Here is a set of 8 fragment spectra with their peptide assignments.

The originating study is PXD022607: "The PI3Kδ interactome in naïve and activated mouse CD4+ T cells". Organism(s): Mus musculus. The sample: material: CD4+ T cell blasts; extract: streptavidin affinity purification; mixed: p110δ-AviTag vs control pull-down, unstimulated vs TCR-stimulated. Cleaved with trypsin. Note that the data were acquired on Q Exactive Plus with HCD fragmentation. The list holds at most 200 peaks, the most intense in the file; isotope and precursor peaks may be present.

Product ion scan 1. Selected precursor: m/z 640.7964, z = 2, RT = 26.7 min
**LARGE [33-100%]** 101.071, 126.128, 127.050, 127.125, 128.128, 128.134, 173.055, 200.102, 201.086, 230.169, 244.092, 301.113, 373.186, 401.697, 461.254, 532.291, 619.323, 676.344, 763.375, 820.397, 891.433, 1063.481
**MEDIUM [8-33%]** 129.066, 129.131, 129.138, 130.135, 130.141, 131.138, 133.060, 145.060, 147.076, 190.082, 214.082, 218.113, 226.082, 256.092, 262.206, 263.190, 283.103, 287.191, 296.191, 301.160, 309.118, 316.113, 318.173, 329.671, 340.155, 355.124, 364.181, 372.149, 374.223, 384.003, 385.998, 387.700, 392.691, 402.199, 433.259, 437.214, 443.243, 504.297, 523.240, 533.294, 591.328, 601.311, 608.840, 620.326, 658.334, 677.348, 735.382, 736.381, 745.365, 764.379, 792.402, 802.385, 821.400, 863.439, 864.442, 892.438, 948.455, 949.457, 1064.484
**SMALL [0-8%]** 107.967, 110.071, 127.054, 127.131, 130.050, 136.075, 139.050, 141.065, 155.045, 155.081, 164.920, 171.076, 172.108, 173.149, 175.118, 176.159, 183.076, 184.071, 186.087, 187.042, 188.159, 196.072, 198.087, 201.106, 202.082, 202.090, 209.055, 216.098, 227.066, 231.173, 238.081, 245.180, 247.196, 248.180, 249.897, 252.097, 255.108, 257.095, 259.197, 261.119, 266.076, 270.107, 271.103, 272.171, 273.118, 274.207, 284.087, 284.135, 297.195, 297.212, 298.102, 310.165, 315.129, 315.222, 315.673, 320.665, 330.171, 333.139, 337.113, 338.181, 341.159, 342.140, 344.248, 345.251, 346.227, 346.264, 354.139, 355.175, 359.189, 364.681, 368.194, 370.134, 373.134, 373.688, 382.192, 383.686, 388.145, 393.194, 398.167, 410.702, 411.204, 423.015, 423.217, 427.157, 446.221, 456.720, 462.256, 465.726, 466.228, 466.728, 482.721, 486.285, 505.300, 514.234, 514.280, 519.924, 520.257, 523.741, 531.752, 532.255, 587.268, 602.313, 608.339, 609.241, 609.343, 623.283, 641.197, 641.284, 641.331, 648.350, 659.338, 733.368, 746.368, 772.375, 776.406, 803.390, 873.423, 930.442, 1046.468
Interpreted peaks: y2 (218.113), y3 (333.139), b1 (287.191), b2 (374.223), b3 (461.254), b4 (532.291), b5 (619.323), b6 (676.344), b7 (763.375), b8 (820.397), b9 (891.433), b10 (948.455), b11 (1063.481), y2-H2O (200.102), y2-NH3 (201.086), y3-H2O (315.129), y3-NH3 (316.113), y4-H2O (372.149), y4-NH3 (373.134), b3-H2O (443.243), b4-H2O (514.280), b5-H2O (601.311), b6-H2O (658.334), b7-H2O (745.365), b8-H2O (802.385), b9-H2O (873.423), b10-H2O (930.442), a1 (259.197), a2 (346.227), a3 (433.259), a4 (504.297), a5 (591.328), a6 (648.350), a7 (735.382), a8 (792.402), a9 (863.439), internal GSG-H2O (184.071), internal GAG (186.087), internal ASG-H2O (198.087), internal GSG (202.082), internal ASG (216.098), internal AGD (244.092), internal GSGA (273.118), internal GDQ (301.113), immonium Q (101.071), intact tag (230.169), tag reporter (126.128), tag reporter (127.125), tag reporter (127.131), tag reporter (128.128), tag reporter (128.134), tag reporter (129.131), tag reporter (129.138), tag reporter (130.135), tag reporter (130.141), tag reporter (131.138), y2-H2O M+1 (201.106), y2-NH3 M+1 (202.090), intact tag M+1 (231.173), b3 M+1 (462.256), a4 M+1 (505.300), b4 M+1 (533.294), b5-H2O M+1 (602.313), b5 M+1 (620.326), b6-H2O M+1 (659.338), b6 M+1 (677.348), a7 M+1 (736.381), b7-H2O M+1 (746.368), b7 M+1 (764.379), b8-H2O M+1 (803.390), b8 M+1 (821.400), a9 M+1 (864.442), b9 M+1 (892.438), b10 M+1 (949.457), b11 M+1 (1064.484)
Call: [TMT6plex]-GSSASGSGAGDQA
Estimated probability: 99%
Explained intensity: 63% | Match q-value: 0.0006 | Precursor neutral mass: 1279.578 Da

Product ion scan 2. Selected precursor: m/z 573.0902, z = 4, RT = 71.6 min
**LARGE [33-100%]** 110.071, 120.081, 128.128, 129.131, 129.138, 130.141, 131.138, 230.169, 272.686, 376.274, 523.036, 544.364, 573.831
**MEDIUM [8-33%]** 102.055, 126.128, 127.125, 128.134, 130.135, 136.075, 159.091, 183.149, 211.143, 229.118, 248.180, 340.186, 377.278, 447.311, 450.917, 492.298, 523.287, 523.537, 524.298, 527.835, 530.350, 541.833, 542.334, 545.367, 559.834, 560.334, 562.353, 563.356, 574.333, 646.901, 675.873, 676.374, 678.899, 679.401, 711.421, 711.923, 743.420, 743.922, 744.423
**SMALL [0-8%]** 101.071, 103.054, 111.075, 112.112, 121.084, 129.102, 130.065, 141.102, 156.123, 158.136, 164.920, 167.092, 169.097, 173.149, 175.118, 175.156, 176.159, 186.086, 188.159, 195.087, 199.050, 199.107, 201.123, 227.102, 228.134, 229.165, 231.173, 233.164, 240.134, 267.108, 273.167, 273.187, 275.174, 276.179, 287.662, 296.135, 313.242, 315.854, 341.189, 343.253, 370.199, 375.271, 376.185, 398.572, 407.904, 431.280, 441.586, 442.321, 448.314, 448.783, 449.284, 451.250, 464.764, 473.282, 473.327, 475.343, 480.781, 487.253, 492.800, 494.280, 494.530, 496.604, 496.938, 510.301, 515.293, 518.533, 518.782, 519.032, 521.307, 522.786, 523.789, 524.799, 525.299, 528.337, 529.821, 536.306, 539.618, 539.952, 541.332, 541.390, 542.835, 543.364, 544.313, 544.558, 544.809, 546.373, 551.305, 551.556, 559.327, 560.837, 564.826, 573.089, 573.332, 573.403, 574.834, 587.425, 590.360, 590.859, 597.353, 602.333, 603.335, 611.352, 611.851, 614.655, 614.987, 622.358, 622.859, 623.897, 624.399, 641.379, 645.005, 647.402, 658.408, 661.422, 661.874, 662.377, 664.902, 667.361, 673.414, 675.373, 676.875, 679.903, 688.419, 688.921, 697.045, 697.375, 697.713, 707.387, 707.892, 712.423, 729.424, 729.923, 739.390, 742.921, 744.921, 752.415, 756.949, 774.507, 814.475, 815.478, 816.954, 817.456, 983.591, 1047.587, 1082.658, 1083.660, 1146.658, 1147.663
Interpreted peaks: y1 (376.274), y2 (447.311), y3 (544.364), y3++ (272.686), b1 (587.425), b4++ (480.781), b5 (1047.587), b5++ (524.298), b6 (1146.658), b7++ (622.358), b8++ (678.899), b9++ (743.420), b10++ (816.954), b5-CH4SO (983.591), b5-H2O++ (515.293), b6-CH4SO (1082.658), b6-H2O++ (564.826), p++++ (573.089), internal PLE (340.186), internal PLEF (487.253), immonium E (102.055), immonium F (120.081), intact tag (230.169), tag reporter (126.128), tag reporter (127.125), tag reporter (128.128), tag reporter (128.134), tag reporter (129.131), tag reporter (129.138), tag reporter (130.135), tag reporter (130.141), tag reporter (131.138), immonium F M+1 (121.084), intact tag M+1 (231.173), y3++ M+1 (273.187), internal PLE M+1 (341.189), y1 M+1 (377.278), y2 M+1 (448.314), b5++ M+1 (524.799), b5++ M+2 (525.299), y3 M+1 (545.367), y3 M+2 (546.373), b7++ M+1 (622.859), b8++ M+1 (679.401), b8++ M+2 (679.903), b9++ M+1 (743.922), b9++ M+2 (744.423), b9++ M+3 (744.921), b10++ M+1 (817.456), b6-CH4SO M+1 (1083.660), b6 M+1 (1147.663)
Call: [TMT6plex]-K[TMT6plex]M[Oxidation]PESVPLEFIPAK[TMT6plex]
Estimated probability: 99%
Explained intensity: 50% | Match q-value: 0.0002 | Precursor neutral mass: 2288.332 Da

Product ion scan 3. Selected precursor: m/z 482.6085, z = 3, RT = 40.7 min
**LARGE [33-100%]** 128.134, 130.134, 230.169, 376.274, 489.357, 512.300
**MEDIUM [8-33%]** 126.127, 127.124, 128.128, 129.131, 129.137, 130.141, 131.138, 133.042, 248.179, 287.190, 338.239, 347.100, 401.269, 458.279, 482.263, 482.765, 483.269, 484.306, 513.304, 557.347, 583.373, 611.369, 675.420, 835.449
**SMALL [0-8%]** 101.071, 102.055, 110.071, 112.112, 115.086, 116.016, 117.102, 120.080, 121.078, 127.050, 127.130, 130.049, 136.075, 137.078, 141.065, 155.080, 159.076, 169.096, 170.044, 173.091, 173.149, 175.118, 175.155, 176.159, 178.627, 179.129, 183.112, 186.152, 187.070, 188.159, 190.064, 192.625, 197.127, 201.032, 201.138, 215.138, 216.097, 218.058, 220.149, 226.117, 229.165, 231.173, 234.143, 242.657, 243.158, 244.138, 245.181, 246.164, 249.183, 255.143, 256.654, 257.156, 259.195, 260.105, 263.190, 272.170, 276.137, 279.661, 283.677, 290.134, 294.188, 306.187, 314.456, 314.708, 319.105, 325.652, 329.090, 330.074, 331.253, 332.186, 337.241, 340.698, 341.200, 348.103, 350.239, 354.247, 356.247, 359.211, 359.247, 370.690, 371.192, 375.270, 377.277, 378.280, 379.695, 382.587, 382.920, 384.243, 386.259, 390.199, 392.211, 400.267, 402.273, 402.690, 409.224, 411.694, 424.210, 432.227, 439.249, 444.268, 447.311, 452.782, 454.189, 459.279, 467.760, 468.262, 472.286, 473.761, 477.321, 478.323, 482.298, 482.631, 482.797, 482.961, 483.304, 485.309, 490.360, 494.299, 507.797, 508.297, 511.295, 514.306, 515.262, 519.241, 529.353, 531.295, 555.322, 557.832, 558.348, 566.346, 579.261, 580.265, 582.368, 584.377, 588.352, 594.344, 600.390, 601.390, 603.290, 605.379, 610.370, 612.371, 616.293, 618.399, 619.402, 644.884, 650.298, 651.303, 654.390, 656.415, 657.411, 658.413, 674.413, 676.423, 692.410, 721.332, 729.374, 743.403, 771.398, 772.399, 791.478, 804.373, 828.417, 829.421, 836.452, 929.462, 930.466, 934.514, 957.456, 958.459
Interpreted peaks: y1 (376.274), y2 (489.357), y2++ (245.181), y3 (618.399), y4 (675.420), y5 (835.449), y6 (934.514), y6++ (467.760), b1 (287.190), b2 (384.243), b3 (512.300), b4 (611.369), b5 (771.398), b6 (828.417), b7 (957.456), y1-NH3 (359.247), y3-H2O (600.390), y4-H2O (657.411), y5-H2O++ (409.224), b4-NH3 (594.344), a1 (259.195), a2 (356.247), a3 (484.306), a4 (583.373), a5 (743.403), a7 (929.462), internal GE-CO (159.076), internal GE (187.070), internal C[Carbamidomethyl]G-CO (190.064), internal C[Carbamidomethyl]G (218.058), internal PQ (226.117), internal VC[Carbamidomethyl] (260.105), internal C[Carbamidomethyl]GE-H2O (329.090), internal C[Carbamidomethyl]GE (347.100), immonium Q (101.071), immonium E (102.055), immonium C(cam) (133.042), intact tag (230.169), tag reporter (126.127), tag reporter (127.124), tag reporter (127.130), tag reporter (128.128), tag reporter (128.134), tag reporter (129.131), tag reporter (129.137), tag reporter (130.134), tag reporter (130.141), tag reporter (131.138), intact tag M+1 (231.173), internal C[Carbamidomethyl]GE M+1 (348.103), y1 M+1 (377.277), y1 M+2 (378.280), y6++ M+1 (468.262), a3 M+1 (485.309), y2 M+1 (490.360), b3 M+1 (513.304), b3 M+2 (514.306), a4 M+1 (584.377), y3-H2O M+1 (601.390), b4 M+1 (612.371), y3 M+1 (619.402), y4-H2O M+1 (658.413), y4 M+1 (676.423), b5 M+1 (772.399), b6 M+1 (829.421), y5 M+1 (836.452), a7 M+1 (930.466), b7 M+1 (958.459)
Call: [TMT6plex]-GPQVC[Carbamidomethyl]GELK[TMT6plex]
Estimated probability: 99%
Explained intensity: 68% | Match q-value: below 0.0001 | Precursor neutral mass: 1444.804 Da

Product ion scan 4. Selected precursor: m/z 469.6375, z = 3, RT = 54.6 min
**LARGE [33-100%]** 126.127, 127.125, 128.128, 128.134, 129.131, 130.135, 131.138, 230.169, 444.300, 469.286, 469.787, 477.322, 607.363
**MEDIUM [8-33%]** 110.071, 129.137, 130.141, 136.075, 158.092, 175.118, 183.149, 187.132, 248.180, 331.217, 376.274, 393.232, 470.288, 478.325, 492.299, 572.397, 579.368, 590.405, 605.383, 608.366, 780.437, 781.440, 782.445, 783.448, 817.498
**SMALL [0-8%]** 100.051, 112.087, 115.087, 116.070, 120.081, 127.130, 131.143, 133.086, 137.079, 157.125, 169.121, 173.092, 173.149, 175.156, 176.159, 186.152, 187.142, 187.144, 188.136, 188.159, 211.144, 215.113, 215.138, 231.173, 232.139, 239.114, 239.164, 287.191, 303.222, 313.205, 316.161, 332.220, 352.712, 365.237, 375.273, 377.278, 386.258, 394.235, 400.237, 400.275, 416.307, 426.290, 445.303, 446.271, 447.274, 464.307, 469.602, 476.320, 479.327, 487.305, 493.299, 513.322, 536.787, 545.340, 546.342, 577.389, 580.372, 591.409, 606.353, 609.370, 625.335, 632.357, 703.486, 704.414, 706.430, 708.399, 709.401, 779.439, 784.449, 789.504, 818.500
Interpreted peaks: y1 (376.274), y2 (477.322), y2++ (239.164), y3 (590.405), y4 (703.486), b1 (331.217), b2 (444.300), b3 (607.363), b4 (704.414), b5 (817.498), y3-H2O (572.397), y3-NH3++ (287.191), b2-H2O (426.290), a1 (303.222), a2 (416.307), a3 (579.368), a5 (789.504), internal PL-CO (183.149), internal LT-CO (187.144), internal PL (211.144), internal LT (215.138), immonium Y (136.075), intact tag (230.169), tag reporter (126.127), tag reporter (127.125), tag reporter (127.130), tag reporter (128.128), tag reporter (128.134), tag reporter (129.131), tag reporter (129.137), tag reporter (130.135), tag reporter (130.141), tag reporter (131.138), tag reporter (131.143), immonium Y M+1 (137.079), intact tag M+1 (231.173), b1 M+1 (332.220), y1 M+1 (377.278), b2 M+1 (445.303), y2 M+1 (478.325), y2 M+2 (479.327), a3 M+1 (580.372), y3 M+1 (591.409), b3 M+1 (608.366), b3 M+2 (609.370), b5 M+1 (818.500)
Call: [TMT6plex]-TLYPLLTK[TMT6plex]
Estimated probability: 99%
Explained intensity: 62% | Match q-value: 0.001 | Precursor neutral mass: 1405.891 Da

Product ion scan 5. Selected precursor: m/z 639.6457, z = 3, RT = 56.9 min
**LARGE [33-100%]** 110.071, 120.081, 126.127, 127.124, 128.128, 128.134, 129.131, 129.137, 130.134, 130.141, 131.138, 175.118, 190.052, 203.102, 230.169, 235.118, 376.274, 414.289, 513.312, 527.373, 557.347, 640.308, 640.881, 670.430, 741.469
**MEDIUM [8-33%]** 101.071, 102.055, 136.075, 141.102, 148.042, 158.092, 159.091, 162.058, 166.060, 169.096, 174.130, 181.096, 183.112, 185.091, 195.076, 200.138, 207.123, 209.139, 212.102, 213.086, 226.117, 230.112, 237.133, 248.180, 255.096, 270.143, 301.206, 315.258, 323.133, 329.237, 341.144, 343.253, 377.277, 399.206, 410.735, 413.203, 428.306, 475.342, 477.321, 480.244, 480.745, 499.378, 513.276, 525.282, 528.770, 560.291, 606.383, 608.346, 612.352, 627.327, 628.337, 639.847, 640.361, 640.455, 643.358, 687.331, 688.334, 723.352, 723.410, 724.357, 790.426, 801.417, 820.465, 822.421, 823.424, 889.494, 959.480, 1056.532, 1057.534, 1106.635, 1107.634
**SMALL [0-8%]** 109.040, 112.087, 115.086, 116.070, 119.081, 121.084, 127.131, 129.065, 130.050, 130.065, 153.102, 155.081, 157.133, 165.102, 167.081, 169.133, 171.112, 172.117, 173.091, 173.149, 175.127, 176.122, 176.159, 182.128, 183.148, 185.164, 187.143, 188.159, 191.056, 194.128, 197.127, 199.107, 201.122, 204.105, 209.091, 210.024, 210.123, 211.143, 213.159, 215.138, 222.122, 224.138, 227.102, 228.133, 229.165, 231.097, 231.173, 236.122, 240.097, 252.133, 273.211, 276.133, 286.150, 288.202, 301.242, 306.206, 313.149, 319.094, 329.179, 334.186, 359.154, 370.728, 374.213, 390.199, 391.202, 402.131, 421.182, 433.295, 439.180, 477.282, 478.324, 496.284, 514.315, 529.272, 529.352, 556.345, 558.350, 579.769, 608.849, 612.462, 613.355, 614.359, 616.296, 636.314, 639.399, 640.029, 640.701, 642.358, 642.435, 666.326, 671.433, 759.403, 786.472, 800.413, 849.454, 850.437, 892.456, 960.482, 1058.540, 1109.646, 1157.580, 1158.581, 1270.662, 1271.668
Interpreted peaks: y1 (175.118), y3 (374.213), y4 (560.291), y5 (723.352), y6 (822.421), y7 (959.480), y7++ (480.244), y8 (1056.532), y8++ (528.770), y9 (1157.580), y10 (1270.662), b1 (190.052), b2 (319.094), y1-NH3 (158.092), y2-NH3 (286.150), y10-NH3++ (627.327), b2-CH4SO (255.096), b3-H2O (402.131), a1 (162.058), internal TQV (329.179), internal PHV (334.186), internal ETQ-H2O (341.144), internal ETQ (359.154), internal YWA (421.182), immonium Q (101.071), immonium E (102.055), immonium H (110.071), immonium R-NH3 (112.087), immonium Y (136.075), immonium W (159.091), tag reporter (126.127), tag reporter (127.124), tag reporter (127.131), tag reporter (128.128), tag reporter (128.134), tag reporter (129.131), tag reporter (129.137), tag reporter (130.134), tag reporter (130.141), tag reporter (131.138), y1 M+1 (176.122), b1 M+1 (191.056), y7++ M+1 (480.745), y8++ M+1 (529.272), y5 M+1 (724.357), y6 M+1 (823.424), y7 M+1 (960.482), y8 M+1 (1057.534), y8 M+2 (1058.540), y9 M+1 (1158.581), y10 M+1 (1271.668)
Call: [Acetyl]-M[Oxidation]ETQVLTPHVYWAQR
Estimated probability: 99%
Explained intensity: 40% | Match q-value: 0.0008 | Precursor neutral mass: 1915.915 Da

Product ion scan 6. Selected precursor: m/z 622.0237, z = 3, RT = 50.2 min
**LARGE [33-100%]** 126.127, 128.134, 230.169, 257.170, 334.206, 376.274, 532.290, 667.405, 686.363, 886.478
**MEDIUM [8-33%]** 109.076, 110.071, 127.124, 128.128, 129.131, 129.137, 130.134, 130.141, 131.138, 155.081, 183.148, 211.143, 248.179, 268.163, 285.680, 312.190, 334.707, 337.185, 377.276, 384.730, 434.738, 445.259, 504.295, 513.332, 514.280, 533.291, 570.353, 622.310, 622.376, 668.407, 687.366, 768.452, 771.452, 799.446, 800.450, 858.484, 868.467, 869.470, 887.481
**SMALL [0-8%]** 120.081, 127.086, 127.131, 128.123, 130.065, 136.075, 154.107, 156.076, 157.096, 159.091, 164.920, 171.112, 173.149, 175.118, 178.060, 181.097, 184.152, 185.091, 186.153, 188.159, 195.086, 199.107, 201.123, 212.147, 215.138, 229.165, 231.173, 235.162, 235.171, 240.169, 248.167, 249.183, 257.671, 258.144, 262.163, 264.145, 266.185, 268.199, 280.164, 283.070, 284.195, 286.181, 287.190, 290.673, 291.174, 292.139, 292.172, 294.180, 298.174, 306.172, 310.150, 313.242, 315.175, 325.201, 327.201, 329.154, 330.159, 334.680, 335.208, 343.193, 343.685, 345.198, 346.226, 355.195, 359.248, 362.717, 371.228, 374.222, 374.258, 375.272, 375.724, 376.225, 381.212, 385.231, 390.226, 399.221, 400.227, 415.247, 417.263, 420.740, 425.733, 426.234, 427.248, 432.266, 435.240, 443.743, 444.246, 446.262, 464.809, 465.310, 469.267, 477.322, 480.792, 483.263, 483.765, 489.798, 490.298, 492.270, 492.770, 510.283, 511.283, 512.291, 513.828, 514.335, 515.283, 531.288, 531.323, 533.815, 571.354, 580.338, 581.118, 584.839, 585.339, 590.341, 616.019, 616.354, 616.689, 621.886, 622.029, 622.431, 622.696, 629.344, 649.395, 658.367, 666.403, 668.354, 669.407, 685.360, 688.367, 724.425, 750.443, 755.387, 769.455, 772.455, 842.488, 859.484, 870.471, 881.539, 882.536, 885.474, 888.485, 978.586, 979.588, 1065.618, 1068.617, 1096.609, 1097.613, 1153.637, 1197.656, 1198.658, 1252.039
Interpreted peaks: y1 (376.274), y2 (513.332), y2++ (257.170), y3 (570.353), y3++ (285.680), y4 (667.405), y4++ (334.206), y5 (768.452), y5++ (384.730), y6 (881.539), y7 (978.586), y7++ (489.798), y8 (1065.618), b1 (287.190), b2 (374.222), b3 (445.259), b4 (532.290), b5 (629.344), b6 (686.363), b7 (799.446), b8 (886.478), b10 (1096.609), b11 (1197.656), y1-NH3 (359.248), y4-H2O (649.395), y5-H2O (750.443), y5-H2O++ (375.724), y6-H2O++ (432.266), y7-H2O++ (480.792), b3-H2O (427.248), b4-H2O (514.280), b6-H2O (668.354), b8-H2O (868.467), a2 (346.226), a3 (417.263), a4 (504.295), a6 (658.367), a7 (771.452), a8 (858.484), a10 (1068.617), p-H2O+++ (616.019), p+++ (622.029), internal PG-CO (127.086), internal PG (155.081), internal SP-CO (157.096), internal GL (171.112), internal TP-H2O (181.097), internal PL-CO (183.148), internal SP (185.091), internal GH (195.086), internal TP (199.107), internal LS (201.123), internal PL (211.143), internal LT (215.138), internal GLS (258.144), internal PGL (268.163), internal LSP-H2O (280.164), internal PGH (292.139), internal PLT-H2O (294.180), internal LSP (298.174), internal PLT (312.190), internal SPGL (355.195), internal SPLT (399.221), immonium H (110.071), intact tag (230.169), tag reporter (126.127), tag reporter (127.124), tag reporter (127.131), tag reporter (128.123), tag reporter (128.128), tag reporter (128.134), tag reporter (129.131), tag reporter (129.137), tag reporter (130.134), tag reporter (130.141), tag reporter (131.138), internal PL-CO M+1 (184.152), internal PL M+1 (212.147), intact tag M+1 (231.173), y2++ M+1 (257.671), y3++ M+1 (286.181), y4++ M+1 (334.707), y4++ M+2 (335.208), y5-H2O++ M+1 (376.225), y1 M+1 (377.276), y5++ M+1 (385.231), b3 M+1 (446.262), y7++ M+1 (490.298), y2 M+1 (514.335), b4-H2O M+1 (515.283), b4 M+1 (533.291), y3 M+1 (571.354), p-H2O+++ M+1 (616.354), p-H2O+++ M+2 (616.689), y4 M+1 (668.407), y4 M+2 (669.407), b6 M+1 (687.366), b6 M+2 (688.367), y5 M+1 (769.455), a7 M+1 (772.455), b7 M+1 (800.450), a8 M+1 (859.484), b8-H2O M+1 (869.470), b8-H2O M+2 (870.471), b8 M+1 (887.481), b8 M+2 (888.485), y7 M+1 (979.588), b10 M+1 (1097.613), b11 M+1 (1198.658)
Call: [TMT6plex]-GSASPGLSPLTPGHK[TMT6plex]
Estimated probability: 99%
Explained intensity: 83% | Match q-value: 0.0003 | Precursor neutral mass: 1863.049 Da

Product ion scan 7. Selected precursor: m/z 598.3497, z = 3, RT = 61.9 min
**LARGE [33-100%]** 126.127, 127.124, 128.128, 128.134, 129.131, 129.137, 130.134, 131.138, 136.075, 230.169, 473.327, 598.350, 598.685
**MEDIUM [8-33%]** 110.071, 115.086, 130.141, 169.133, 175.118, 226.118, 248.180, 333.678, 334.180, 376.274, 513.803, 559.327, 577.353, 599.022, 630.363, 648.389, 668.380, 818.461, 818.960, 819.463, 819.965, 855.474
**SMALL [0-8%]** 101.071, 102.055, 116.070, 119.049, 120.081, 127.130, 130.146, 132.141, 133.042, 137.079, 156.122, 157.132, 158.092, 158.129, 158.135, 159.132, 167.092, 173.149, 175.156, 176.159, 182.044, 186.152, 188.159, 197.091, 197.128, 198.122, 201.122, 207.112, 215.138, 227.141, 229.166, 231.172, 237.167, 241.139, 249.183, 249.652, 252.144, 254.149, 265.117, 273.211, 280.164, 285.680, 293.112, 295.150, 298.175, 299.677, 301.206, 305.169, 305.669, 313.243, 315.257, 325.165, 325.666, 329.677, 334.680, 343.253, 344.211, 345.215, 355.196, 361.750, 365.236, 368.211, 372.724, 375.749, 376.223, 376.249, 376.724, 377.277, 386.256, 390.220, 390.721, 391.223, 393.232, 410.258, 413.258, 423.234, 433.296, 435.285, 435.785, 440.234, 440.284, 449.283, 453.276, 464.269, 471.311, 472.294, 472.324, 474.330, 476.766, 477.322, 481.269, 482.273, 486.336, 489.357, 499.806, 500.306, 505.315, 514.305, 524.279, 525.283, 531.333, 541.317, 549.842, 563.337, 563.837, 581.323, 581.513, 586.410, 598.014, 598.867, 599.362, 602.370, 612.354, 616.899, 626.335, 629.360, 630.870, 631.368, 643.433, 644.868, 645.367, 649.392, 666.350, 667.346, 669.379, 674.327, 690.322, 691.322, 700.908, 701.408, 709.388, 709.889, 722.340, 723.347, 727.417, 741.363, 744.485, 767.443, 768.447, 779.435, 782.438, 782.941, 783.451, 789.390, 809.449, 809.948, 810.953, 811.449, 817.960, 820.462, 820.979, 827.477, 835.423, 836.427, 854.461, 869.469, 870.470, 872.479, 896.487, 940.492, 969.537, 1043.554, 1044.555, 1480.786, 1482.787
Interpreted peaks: y1 (376.274), y2 (505.315), y3 (668.380), y4 (767.443), y5 (896.487), y6 (1043.554), y7++ (700.908), b1 (393.232), b2++ (375.749), b3++ (449.283), b4++ (513.803), b5++ (563.337), b6++ (644.868), b7++ (709.388), y5-NH3++ (440.234), a1 (365.236), p+++ (598.350), immonium E (102.055), immonium F (120.081), immonium Y (136.075), intact tag (230.169), tag reporter (126.127), tag reporter (127.124), tag reporter (127.130), tag reporter (128.128), tag reporter (128.134), tag reporter (129.131), tag reporter (129.137), tag reporter (130.134), tag reporter (130.141), tag reporter (130.146), tag reporter (131.138), tag reporter M+1 (132.141), immonium Y M+1 (137.079), intact tag M+1 (231.172), b2++ M+1 (376.249), y1 M+1 (377.277), b4++ M+1 (514.305), b5++ M+1 (563.837), p+++ M+1 (598.685), p+++ M+2 (599.022), p+++ M+3 (599.362), b6++ M+1 (645.367), y3 M+1 (669.379), y7++ M+1 (701.408), b7++ M+1 (709.889), y4 M+1 (768.447), y6 M+1 (1044.555)
Call: [TMT6plex]-YK[TMT6plex]FEVYEK[TMT6plex]
Estimated probability: 99%
Explained intensity: 57% | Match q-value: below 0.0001 | Precursor neutral mass: 1792.027 Da

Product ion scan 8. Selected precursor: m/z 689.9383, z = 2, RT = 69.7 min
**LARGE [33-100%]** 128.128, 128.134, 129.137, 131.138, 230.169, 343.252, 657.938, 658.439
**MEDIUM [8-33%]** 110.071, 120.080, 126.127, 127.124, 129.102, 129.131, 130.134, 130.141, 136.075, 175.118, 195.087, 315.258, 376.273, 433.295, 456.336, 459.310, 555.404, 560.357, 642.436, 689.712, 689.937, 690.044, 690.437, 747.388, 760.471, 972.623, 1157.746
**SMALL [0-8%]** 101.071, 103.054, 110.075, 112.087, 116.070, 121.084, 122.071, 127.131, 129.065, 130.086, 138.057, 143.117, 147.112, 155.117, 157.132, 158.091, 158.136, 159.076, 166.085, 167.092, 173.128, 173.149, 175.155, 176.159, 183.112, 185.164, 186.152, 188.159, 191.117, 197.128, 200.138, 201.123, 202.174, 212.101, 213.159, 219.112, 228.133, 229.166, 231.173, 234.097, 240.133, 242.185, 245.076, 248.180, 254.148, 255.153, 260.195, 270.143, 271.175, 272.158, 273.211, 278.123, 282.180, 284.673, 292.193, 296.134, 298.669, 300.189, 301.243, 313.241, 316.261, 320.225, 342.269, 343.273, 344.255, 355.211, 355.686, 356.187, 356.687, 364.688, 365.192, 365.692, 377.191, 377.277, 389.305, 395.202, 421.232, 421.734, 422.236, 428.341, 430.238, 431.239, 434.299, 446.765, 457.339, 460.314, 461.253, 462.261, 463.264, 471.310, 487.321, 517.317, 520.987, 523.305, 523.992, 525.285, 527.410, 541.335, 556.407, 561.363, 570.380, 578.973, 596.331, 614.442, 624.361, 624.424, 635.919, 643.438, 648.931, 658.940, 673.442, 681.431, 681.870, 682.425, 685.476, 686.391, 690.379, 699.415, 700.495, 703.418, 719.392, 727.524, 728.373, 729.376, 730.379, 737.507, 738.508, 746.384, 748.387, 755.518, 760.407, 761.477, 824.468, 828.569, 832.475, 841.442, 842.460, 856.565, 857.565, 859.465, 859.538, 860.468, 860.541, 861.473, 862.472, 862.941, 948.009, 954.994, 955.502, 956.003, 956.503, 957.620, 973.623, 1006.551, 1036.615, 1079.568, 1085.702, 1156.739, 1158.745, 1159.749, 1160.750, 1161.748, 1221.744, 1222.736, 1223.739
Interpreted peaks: y1 (376.273), y2 (523.305), y3 (624.361), y5 (824.468), y7 (1036.615), b1 (343.252), b2 (456.336), b3 (555.404), b4 (642.436), b5 (755.518), b6 (856.565), y2-CH4SO (459.310), y3-CH4SO (560.357), y4-CH4SO (673.442), y5-CH4SO (760.471), y6-CH4SO (859.538), y7-CH4SO (972.623), b4-H2O (624.424), b5-H2O (737.507), a1 (315.258), a2 (428.341), a3 (527.410), a4 (614.442), a5 (727.524), a6 (828.569), p-CH4SO++ (657.938), p++ (689.937), internal LVS-H2O (282.180), internal LVS (300.189), intact tag (230.169), tag reporter (126.127), tag reporter (127.124), tag reporter (127.131), tag reporter (128.128), tag reporter (128.134), tag reporter (129.131), tag reporter (129.137), tag reporter (130.134), tag reporter (130.141), tag reporter (131.138), intact tag M+1 (231.173), a1 M+1 (316.261), b1 M+1 (344.255), y1 M+1 (377.277), b2 M+1 (457.339), y2-CH4SO M+1 (460.314), b3 M+1 (556.407), y3-CH4SO M+1 (561.363), b4 M+1 (643.438), p-CH4SO++ M+1 (658.439), p-CH4SO++ M+2 (658.940), p++ M+1 (690.437), b5-H2O M+1 (738.508), y5-CH4SO M+1 (761.477), b6 M+1 (857.565), y6-CH4SO M+1 (860.541), y7-CH4SO M+1 (973.623)
Call: [TMT6plex]-ILVSLTM[Oxidation]K[TMT6plex]
Estimated probability: 99%
Explained intensity: 65% | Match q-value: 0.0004 | Precursor neutral mass: 1377.862 Da